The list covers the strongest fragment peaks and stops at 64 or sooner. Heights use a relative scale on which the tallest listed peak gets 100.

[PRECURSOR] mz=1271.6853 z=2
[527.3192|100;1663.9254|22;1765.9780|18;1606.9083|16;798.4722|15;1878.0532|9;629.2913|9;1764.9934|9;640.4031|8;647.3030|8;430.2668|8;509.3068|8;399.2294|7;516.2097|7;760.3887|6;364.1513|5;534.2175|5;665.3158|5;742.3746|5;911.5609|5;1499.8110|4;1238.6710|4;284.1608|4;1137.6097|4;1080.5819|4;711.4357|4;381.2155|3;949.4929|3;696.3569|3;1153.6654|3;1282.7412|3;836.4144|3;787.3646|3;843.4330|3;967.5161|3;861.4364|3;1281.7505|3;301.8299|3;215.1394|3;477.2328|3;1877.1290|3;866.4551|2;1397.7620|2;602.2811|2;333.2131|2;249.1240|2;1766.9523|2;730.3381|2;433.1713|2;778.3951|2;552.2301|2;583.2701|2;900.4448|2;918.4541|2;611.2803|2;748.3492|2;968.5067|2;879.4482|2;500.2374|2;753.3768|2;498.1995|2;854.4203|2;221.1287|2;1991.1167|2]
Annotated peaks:
333.2131,y3
430.2668,y4
527.3192,y5
640.4031,y6
711.4357,y7
798.4722,y8
911.5609,y9
1281.7505,y12
1606.9083,y15
1663.9254,y16
1764.9934,y17
1878.0532,y18
249.1240,b2
364.1513,b3
552.2301,b5
665.3158,b6
778.3951,b7
879.4482,b8
509.3068,y5-18
433.1713,b4-18
534.2175,b5-18
647.3030,b6-18
760.3887,b7-18
861.4364,b8-18
918.4541,b9-18
221.1287,a2
215.1394,int TL
284.1608,int PSV
381.2155,int PPSV
583.2701,int PLDQE
696.3569,int PLDQEL
Leading candidate: TFDSTLLTGPLDQELISALPPSVK
Confidence in the match: 99%
Modified residues: none | Molecular formula: C115H188N26O38 | Mass error: -0.7 ppm | Share of listed intensity explained: 69% | Source protein: Glyoxylate reductase (SMACR_03031, A0A8S8ZVV4) | Residues: 77-100 | Taxon: Sordaria macrospora | Residues whose order the peaks leave open: T1-F2, S4-T5, P10-D12, Q13-L15, S22-K24

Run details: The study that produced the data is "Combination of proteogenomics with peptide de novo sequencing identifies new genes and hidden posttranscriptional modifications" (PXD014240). Taxon: Sordaria macrospora. Sample conditions: strain: R19027 (wild type); genotype: wild type; genome: PRJNA391581; material: mycelium; time: 7 days; medium: BMM liquid medium; method: trypsin digestion, pH 8. The proteins had been digested by trypsin.